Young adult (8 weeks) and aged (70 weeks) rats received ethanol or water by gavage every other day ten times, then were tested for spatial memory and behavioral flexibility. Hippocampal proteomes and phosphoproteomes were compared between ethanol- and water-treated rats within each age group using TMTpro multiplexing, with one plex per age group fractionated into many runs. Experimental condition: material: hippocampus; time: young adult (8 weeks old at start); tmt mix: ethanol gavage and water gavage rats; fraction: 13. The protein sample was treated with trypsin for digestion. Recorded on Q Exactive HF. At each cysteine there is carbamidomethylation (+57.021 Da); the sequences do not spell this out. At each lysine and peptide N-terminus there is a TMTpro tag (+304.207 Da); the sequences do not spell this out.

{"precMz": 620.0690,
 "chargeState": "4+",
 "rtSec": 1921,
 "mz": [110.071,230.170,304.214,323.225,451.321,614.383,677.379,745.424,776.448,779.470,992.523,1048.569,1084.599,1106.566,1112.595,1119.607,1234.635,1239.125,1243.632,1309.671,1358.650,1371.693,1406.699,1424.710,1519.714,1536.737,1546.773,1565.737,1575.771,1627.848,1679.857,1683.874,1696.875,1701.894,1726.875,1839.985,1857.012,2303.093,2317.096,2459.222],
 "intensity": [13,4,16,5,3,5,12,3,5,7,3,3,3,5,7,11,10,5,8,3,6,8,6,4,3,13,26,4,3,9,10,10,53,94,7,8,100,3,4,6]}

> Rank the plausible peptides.
SLDGVSENHDAGPDGDKR
Estimated confidence: 99%
Other possibilities: none

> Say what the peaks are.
{"304.214": "y2 2+", "779.470": "y4", "1048.569": "y7", "1119.607": "y8", "1234.635": "y9", "1371.693": "y10", "677.379": "b4", "776.448": "b5", "992.523": "b7", "1106.566": "b8", "1243.632": "b9", "1358.650": "b10", "1239.125": "parent 2+", "110.071": "imm. H"}

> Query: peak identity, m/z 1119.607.
m/z 1119.607 = y8; the last 8 residues (AGPDGDKR), charge 1+.

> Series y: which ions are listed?
y2, y4, y7, y8, y9 and y10.

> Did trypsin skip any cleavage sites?
1, namely after K17.